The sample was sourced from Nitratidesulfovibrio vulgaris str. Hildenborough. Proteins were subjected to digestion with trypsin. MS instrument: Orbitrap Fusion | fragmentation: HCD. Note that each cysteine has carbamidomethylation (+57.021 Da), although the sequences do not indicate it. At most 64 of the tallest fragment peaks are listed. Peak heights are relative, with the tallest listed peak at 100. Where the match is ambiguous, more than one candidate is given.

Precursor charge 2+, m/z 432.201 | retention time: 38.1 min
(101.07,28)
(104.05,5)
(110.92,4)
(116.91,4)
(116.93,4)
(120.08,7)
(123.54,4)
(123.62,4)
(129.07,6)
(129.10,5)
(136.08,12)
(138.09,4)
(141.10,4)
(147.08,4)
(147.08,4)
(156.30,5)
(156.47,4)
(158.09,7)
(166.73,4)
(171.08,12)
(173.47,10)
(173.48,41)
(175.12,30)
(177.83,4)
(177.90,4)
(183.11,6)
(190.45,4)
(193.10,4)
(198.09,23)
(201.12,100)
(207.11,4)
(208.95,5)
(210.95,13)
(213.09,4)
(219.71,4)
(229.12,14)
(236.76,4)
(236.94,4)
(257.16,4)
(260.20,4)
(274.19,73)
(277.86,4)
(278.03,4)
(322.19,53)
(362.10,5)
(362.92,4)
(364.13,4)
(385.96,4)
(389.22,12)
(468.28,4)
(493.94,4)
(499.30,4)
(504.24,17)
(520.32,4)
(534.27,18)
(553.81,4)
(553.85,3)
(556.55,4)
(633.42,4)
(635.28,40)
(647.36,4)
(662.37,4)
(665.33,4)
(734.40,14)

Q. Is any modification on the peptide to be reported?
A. The answer is no.

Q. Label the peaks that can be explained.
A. 175.12: y1 +R, 274.19: y2 +V, 389.22: y3 +D, 504.24: y4 +D, 635.28: y5 +M, 229.12: b2 +DL, 158.09: y1-NH3, 257.16: y2-NH3, 201.12: a2, 362.10: MDD internal, 104.05: M immonium

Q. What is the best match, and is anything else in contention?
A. DLMDDVR - 0.99

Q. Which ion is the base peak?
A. m/z: 201.12 | Ion: a2 | Description: the first 2 residues (DL), charge 1+, minus CO

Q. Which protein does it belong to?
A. Alanine--tRNA ligase (alaS, P61700), residues 794 to 800.